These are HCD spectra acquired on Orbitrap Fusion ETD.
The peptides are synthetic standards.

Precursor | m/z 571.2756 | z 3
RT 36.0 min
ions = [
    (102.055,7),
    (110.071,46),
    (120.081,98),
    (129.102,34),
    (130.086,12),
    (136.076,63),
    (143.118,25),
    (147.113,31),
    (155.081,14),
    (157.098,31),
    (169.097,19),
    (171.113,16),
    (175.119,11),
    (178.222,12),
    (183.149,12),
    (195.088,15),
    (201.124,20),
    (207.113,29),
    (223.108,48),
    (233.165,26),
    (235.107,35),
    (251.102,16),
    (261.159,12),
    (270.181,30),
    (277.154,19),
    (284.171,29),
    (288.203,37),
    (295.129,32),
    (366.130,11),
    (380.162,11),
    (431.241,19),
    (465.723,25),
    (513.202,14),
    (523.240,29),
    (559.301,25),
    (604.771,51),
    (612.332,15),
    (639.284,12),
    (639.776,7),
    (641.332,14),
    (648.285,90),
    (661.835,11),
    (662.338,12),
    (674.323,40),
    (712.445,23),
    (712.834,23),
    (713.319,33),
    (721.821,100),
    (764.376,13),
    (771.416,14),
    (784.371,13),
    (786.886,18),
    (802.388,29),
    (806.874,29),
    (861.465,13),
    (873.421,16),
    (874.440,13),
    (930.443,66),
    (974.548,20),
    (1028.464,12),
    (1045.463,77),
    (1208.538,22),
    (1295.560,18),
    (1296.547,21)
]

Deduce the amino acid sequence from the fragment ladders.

The precursor at m/z 571.2756 with charge 3+ has a neutral mass of 1710.805 Da.

Series: y; read from: C-terminus; start: water plus a proton (19.018):
y1 147.113: +128.095 = K
y2 284.171: +137.058 = H
y3 431.241: +147.070 = F
y4 559.301: +128.060 = Q
y5 674.323: +115.022 = D
y6 802.388: +128.065 = Q
y7 873.421: +71.033 = A
y8 930.443: +57.022 = G
y9 1045.463: +115.020 = D
y10 1208.538: +163.075 = Y
y11 1295.560: +87.022 = S
Final y -> MH+: 416.25 = an unassigned stretch

Stepping through the b ions from the N-terminus, beginning from a proton (1.007):
b ion 157.098: +156.091 = possibly R, or G + V
b ion 270.181: +113.083 = L/I

Between the cleavages of b 270.181 and y 1295.560, by the precursor mass: 147.08 = F

The steps fix {156.091}LFSYDGAQDQFHK, where a mass stands for residues that they leave open. L is written for L/I.

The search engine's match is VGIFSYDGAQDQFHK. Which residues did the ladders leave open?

VG weighs 156.090, for the gap of 156.091.
The whole peptide comes to 1710.800 Da, against 1710.805 measured.

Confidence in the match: confident, 99%
Peak labels:
| m/z | ion |
|---|---|
| 721.821 | y12 2+ |
| 120.081 | F immonium |
| 648.285 | y11 2+ |
| 1045.463 | y9 |
| 930.443 | y8 |
| 136.076 | Y immonium |
| 604.771 | y10 2+ |
| 223.108 | int. SY-CO |
| 110.071 | H immonium |
| 674.323 | y5 |
| 235.107 | int. FS |
| 129.102 | a2 |
| 713.319 | y12-NH3 2+ |
| 147.113 | y1 |
| 157.098 | b2 |
| 270.181 | b3 |
| 523.240 | y9 2+ |
| 207.113 | int. FS-CO |
| 806.874 | y14 2+ |
| 284.171 | y2 |
| 802.388 | y6 |
| 233.165 | int. IF-CO |
| 143.118 | int. GI-CO |
| 465.723 | y8 2+ |
| 559.301 | y4 |
| 1208.538 | y10 |
| 1296.547 | y11 M+1 |
| 431.241 | y3 |
| 1295.560 | y11 |
| 171.113 | int. GI |
| 873.421 | y7 |
| 251.102 | int. SY |
| 513.202 | int. FSYD |
| 784.371 | y6-H2O |
| 639.284 | y11-H2O 2+ |
| 130.086 | y1-NH3 |
| 261.159 | int. IF |
| 366.130 | int. SYD |
| 639.776 | y11-NH3 2+ |